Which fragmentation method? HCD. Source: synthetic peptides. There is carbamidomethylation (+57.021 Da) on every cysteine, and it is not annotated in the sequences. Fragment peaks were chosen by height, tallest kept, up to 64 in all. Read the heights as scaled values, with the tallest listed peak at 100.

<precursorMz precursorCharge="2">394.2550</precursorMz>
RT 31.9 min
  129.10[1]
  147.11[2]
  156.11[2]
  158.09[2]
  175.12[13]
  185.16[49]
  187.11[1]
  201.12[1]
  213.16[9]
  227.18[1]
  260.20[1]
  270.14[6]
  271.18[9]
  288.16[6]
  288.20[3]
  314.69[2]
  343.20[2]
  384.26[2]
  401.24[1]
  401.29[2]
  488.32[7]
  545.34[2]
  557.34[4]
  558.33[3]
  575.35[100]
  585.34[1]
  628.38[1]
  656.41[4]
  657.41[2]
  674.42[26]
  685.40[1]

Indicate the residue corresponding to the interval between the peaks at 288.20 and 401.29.
Gap: 113.09 | Match: leucine or isoleucine (L/I) | Residue mass: 113.08

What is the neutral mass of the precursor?
Taking the proton mass 1.00728 off the m/z and then multiplying by 2 gives 786.495 Da.

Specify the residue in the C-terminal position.
That is arginine (R).

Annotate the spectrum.
175.12 -> y1; 288.20 -> y2; 401.29 -> y3; 488.32 -> y4; 575.35 -> y5; 674.42 -> y6; 213.16 -> b2; 158.09 -> y1-NH3; 271.18 -> y2-NH3; 384.26 -> y3-NH3; 557.34 -> y5-H2O; 558.33 -> y5-NH3; 656.41 -> y6-H2O; 185.16 -> a2; 187.11 -> int VS; 201.12 -> int SI; 227.18 -> int IL; 270.14 -> int SSI-H2O; 288.16 -> int SSI; 401.24 -> int SSIL

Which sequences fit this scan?
IVSSILR
Assignment confidence: 0.99